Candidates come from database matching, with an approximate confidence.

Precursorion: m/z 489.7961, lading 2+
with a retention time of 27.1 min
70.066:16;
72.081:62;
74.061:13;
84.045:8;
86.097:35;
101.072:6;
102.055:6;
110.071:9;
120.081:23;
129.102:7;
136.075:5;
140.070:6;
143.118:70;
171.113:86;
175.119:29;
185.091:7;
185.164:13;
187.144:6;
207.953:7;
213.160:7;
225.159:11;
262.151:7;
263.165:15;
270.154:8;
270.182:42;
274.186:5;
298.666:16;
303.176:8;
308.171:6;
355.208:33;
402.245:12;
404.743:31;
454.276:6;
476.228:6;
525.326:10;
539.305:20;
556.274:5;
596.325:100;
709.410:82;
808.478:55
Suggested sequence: AVVLGHVQR
Certainty: 0.99
Mass error: +0.6 ppm; Intensity explained: 83%; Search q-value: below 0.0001; Source protein: Pyrophosphate--fructose 6-phosphate 1-phosphotransferase (pfp, Q9AGC0); Organism: Amycolatopsis mediterranei; Neutral mass: 977.578 Da; Stretches of unproven order: none
Assigned peaks:
175.119 → y1
303.176 → y2
402.245 → y3
539.305 → y4
270.154 → y4++
596.325 → y5
298.666 → y5++
709.410 → y6
355.208 → y6++
808.478 → y7
404.743 → y7++
454.276 → y8++
171.113 → b2
270.182 → b3
143.118 → a2
185.164 → int VL-CO
213.160 → int VL
308.171 → int LGH
72.081 → V immonium
84.045 → Q-NH3 immonium
86.097 → L/I immonium
101.072 → Q immonium
110.071 → H immonium

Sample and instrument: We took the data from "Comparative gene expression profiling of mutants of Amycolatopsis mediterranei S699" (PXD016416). Organism(s): Amycolatopsis mediterranei S699. Conditions of this sample: material: cells. The peptides result from digestion with trypsin. Spectra were acquired on Q Exactive.